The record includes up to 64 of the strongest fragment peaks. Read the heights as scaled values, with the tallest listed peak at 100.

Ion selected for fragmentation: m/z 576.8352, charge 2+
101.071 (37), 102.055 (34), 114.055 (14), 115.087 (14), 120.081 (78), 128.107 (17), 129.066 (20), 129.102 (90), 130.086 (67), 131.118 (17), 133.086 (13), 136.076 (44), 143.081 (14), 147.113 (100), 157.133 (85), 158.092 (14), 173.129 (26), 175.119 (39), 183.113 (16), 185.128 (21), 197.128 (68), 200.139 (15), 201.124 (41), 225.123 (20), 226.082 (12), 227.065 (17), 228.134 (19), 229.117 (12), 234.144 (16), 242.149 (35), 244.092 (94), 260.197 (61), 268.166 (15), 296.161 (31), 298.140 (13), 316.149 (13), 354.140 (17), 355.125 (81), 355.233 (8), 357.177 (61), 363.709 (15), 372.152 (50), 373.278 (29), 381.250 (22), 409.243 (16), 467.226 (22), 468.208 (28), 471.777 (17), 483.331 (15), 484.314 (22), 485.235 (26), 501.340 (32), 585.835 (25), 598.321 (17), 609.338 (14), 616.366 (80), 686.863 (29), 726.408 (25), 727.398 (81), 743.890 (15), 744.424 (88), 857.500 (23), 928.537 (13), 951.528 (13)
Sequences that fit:
1) [Gln->pyro-Glu]-QIALQDQLLK (confident)
PTMs: cyclisation to pyroglutamate on the N-terminus
Monoisotopic mass: 1151.6550 Da
Precursor mass error: +0.7 ppm
Share of listed intensity explained: 52%
Bonds covered: 8 of 9
Protein: Thyroid receptor-interacting protein 11 (TRIP11, Q15643)
Position in protein: 114-123
Stretches of unproven order: Q1-I2
Fragment matches: imm(Q) = 101.071, y1-H2O = 129.102, y1-NH3 = 130.086, y1 = 147.113, a2 = 197.128, b2 = 225.123, y2 = 260.197, a3 = 268.166, b3 = 296.161, internal QLL = 355.233, internal LQD = 357.177, y6-H2O²⁺ = 363.709, internal QDQ = 372.152, y3 = 373.278, a4 = 381.250, b4 = 409.243, y4-H2O = 483.331, y4-NH3 = 484.314, internal LQDQ = 485.235, y4 = 501.340, y5 = 616.366, y6-H2O = 726.408, y6-NH3 = 727.398, y6 = 744.424, y7 = 857.500, y8 = 928.537

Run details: The sample material stems from Homo sapiens. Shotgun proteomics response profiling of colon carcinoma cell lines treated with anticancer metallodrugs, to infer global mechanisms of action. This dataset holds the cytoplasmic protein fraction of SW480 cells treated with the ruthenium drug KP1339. Cytoplasmic protein fraction of SW480 cells; shotgun bottom-up proteomics on a Q Exactive. The sample: strain: SW480; material: cells; health: colon carcinoma; treatment: KP1339; extract: cytoplasmic fraction; method: Q Exactive shotgun proteomics. The proteins underwent trypsin digestion. Fragmented by HCD.